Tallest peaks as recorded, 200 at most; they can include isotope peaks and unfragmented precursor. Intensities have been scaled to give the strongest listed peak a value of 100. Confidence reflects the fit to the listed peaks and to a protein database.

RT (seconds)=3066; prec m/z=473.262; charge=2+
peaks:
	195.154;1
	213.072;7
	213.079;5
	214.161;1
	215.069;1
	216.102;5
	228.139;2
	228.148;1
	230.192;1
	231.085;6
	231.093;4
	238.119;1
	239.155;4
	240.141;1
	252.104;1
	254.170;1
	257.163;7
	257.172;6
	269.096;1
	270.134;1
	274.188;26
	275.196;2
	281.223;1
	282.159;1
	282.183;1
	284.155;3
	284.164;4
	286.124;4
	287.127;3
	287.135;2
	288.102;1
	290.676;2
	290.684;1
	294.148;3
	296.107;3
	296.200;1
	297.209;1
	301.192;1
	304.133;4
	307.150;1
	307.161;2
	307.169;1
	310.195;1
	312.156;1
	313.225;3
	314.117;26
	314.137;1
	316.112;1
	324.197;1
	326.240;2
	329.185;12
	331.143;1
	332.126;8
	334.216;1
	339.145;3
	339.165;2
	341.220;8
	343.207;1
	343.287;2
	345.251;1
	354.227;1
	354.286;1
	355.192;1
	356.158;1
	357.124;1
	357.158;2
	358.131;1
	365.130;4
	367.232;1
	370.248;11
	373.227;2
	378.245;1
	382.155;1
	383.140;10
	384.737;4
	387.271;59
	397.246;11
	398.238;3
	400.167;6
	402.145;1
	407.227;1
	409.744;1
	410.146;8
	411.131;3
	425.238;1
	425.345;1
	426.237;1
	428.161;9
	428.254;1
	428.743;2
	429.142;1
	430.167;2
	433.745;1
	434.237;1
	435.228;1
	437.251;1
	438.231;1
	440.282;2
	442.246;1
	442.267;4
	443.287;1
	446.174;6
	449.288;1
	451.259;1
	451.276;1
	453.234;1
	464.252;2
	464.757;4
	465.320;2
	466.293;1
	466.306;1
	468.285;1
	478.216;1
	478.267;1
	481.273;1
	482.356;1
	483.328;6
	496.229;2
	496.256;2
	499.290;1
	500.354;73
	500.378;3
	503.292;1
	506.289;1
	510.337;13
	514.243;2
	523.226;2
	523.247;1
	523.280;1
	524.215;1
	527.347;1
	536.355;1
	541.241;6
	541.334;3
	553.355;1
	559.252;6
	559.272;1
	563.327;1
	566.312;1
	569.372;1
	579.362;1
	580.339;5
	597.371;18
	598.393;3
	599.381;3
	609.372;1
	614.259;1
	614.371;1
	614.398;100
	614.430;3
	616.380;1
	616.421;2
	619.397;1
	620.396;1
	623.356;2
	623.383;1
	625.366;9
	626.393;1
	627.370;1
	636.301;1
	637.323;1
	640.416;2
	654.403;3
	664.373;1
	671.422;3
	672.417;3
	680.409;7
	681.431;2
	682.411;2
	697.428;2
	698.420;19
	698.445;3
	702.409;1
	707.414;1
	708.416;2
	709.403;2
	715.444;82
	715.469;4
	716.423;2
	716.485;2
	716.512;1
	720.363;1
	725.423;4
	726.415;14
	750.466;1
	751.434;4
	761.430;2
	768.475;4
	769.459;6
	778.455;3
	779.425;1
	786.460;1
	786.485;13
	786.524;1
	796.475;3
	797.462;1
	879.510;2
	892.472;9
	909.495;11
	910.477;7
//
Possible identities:
#1 (fo)-MATNLIVR, 0.90
Modified residues: formylation on the N-terminus
Formula: C40H72N12O12S
Cleavages seen: 6 of 7
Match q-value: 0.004
Observed mass: 944.509 Da
Peak identities: 614.398 is y5 | 715.444 is y6 | 500.354 is y4 | 387.271 is y3 | 274.188 is y2 | 314.117 is b3-H2O | 698.420 is y6-NH3 | 597.371 is y5-NH3 | 786.485 is y7 | 370.248 is y3-NH3 | 428.161 is b4-H2O | 332.126 is b3 | 341.220 is internal NLI | 257.163 is y2-NH3 | 213.072 is b2-H2O | 446.174 is b4 | 541.241 is b5-H2O | 483.328 is y4-NH3 | 769.459 is y7-NH3 | 559.252 is b5 | 384.737 is y7-H2O++ | 768.475 is y7-H2O | 442.267 is internal TNLI | 304.133 is a3 | 287.135 is internal ATN | 464.252 is prec-H2O++ | 697.428 is y6-H2O | 429.142 is b4-NH3

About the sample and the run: Conditions of this sample: extract: PBS wash with protease inhibitors. Enzyme: trypsin. Source instrument: timsTOF Pro.